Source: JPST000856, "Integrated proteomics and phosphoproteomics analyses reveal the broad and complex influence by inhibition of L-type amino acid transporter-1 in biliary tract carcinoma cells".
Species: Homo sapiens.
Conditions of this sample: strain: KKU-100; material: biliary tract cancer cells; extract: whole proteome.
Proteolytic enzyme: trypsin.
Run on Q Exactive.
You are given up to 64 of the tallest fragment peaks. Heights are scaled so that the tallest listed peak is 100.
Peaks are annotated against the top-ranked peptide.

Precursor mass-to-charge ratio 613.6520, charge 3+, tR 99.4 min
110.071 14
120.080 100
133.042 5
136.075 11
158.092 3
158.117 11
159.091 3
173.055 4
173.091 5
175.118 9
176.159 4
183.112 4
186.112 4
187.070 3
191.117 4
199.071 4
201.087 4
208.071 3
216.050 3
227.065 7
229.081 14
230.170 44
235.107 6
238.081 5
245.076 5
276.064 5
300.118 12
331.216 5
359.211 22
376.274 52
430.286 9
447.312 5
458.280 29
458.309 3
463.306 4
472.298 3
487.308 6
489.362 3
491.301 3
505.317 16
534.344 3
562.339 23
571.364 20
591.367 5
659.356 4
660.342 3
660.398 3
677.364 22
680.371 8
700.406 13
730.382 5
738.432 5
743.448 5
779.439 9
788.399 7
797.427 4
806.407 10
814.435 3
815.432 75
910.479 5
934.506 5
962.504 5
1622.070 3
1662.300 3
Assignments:
376.27  y(1) +K(tmt)
505.32  y(2) +E
562.34  y(3) +G
677.36  y(4) +D
806.41  y(5) +E
359.21  b(1) +(tmt)-E
458.28  b(2) +V
571.36  b(3) +L
700.41  b(4) +E
815.43  b(5) +D
962.50  b(6) +F
487.31  y(2)-H2O
659.36  y(4)-H2O
660.34  y(4)-NH3
788.40  y(5)-H2O
797.43  b(5)-H2O
331.22  a(1)
430.29  a(2)
934.51  a(6)
173.06  int. DG
173.09  int. AE-CO
187.07  int. GE
201.09  int. AE
227.07  int. ED-H2O
245.08  int. ED
120.08  immonium F
230.17  whole tag
Best match: (tmt)-EVLEDFAEDGEK(tmt)
Confidence: 0.99
Elemental formula: C75[13C]8H129N15[15N]2O29 | From protein: Dynamin-like GTPase OPA1, mitochondrial (OPA1, O60313) | Precursor neutral mass: 1837.934 Da